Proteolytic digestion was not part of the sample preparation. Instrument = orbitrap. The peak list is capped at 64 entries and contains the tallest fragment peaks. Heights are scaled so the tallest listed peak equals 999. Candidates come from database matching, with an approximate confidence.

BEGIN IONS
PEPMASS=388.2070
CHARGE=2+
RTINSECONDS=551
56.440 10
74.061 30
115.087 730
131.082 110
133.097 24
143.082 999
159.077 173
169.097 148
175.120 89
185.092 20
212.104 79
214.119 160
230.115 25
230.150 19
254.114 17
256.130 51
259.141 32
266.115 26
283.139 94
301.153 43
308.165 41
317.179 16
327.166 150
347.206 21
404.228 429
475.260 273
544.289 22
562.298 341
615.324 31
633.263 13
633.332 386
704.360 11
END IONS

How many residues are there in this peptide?
It contains 9 residues.

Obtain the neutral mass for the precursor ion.
774.399 Da, calculated as (m/z − 1.00728) × 2.

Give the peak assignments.
175.120,y1+
347.206,y3+
404.228,y4+
475.260,y5+
562.298,y6+
633.332,y7+
704.360,y8+
143.082,b2+
214.119,b3+
301.153,b4+
259.141,y2-NH3+
544.289,y6-H2O+
615.324,y7-H2O+
308.165,y7-H2O++
283.139,b4-H2O+
115.087,a2+
131.082,int AS-CO
159.077,int AS
212.104,int AAS-H2O
230.115,int AAS
74.061,Imm-T

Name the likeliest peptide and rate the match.
AAASAGATR
ID confidence: 0.99
Also possible: -

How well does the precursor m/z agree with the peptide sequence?
Calc. m/z 388.2065, error +1.3 ppm.

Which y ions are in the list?
y1, y3, y4, y5, y6, y7 and y8.

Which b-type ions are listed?
b2, b3 and b4.

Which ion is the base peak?
What appears at m/z 143.082 is b2+, namely the first 2 residues (AA), charge 1+.